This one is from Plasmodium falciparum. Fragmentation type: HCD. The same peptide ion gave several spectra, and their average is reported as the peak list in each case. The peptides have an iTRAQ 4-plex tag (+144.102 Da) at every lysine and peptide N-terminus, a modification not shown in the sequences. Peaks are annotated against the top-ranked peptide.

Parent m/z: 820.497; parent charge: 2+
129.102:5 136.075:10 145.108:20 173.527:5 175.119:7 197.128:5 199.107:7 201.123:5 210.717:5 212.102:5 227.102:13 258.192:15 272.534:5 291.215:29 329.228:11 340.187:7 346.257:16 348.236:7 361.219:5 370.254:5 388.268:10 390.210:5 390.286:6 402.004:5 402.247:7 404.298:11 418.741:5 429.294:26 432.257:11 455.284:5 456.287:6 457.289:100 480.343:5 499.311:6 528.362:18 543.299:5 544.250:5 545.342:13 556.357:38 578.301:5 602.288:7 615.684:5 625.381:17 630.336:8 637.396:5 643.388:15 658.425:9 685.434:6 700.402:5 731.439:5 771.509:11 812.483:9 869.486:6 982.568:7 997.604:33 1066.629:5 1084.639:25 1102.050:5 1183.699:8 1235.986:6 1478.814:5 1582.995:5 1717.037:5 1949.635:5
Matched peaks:
175.12,y1 +R
361.22,y3 +SV
432.26,y4 +A
545.34,y5 +L
658.43,y6 +L
771.51,y7 +L
997.60,y9 +PE
499.31,y9(2+)
1084.64,y10 +S
1183.70,y11 +V
258.19,b1 +L
329.23,b2 +A
457.29,b3 +Q
556.36,b4 +V
643.39,b5 +S
869.49,b7 +PE
982.57,b8 +L
1066.63,y10-18
625.38,b5-18
429.29,a3
528.36,a4
199.11,internal-PE-28
227.10,internal-PE
340.19,internal-PEL
637.40,internal-PELLLA
145.11,cleaved tag
Putative peptide: LAQVSPELLLASVR, confident
PTMs: only the fixed ones | Chemical formula: C71[13C]3H130N19[15N]O21 | Calculated mass: 1638.9790 Da | Intensity explained: 63%